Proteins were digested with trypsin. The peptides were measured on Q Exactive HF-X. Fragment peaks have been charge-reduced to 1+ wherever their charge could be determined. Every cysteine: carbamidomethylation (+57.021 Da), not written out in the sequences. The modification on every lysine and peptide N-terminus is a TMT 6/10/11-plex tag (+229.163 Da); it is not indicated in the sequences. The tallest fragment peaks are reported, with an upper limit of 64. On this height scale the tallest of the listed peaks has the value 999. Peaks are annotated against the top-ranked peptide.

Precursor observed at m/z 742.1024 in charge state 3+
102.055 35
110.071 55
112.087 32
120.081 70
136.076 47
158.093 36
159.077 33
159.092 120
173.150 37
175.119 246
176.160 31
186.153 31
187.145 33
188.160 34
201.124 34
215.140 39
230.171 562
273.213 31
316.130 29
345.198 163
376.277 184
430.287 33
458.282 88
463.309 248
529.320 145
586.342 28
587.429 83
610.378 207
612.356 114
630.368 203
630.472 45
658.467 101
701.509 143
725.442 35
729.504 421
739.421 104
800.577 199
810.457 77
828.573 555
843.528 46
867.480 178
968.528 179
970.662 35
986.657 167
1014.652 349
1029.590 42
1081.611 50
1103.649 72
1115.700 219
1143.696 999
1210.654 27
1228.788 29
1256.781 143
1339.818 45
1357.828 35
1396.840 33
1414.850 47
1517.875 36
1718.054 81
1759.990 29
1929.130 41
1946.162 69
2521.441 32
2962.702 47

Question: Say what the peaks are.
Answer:
mz,ion
376.277,y1 +K
463.309,y2 +S
610.378,y3 +F
739.421,y4 +E
810.457,y5 +A
867.480,y6 +G
968.528,y7 +T
1081.611,y8 +I
1210.654,y9 +E
587.429,b1 +K
658.467,b2 +A
729.504,b3 +A
828.573,b4 +V
1014.652,b5 +W
1143.696,b6 +E
1256.781,b7 +I
1357.828,b8 +T
1414.850,b9 +G
1339.818,b8-H2O
1396.840,b9-H2O
630.472,a2
701.509,a3
800.577,a4
986.657,a5
1115.700,a6
1228.788,a7
159.077,internal TG
187.145,internal IT-CO
215.140,internal IT
316.130,internal WE
102.055,immonium E
120.081,immonium F
159.092,immonium W
230.171,whole tag

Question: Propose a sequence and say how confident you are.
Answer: KAAVWEITGAEFSK 99%

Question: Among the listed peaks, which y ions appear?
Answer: y1, y2, y3, y4, y5, y6, y7, y8 and y9.

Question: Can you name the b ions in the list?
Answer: b1, b2, b3, b4, b5, b6, b7, b8 and b9.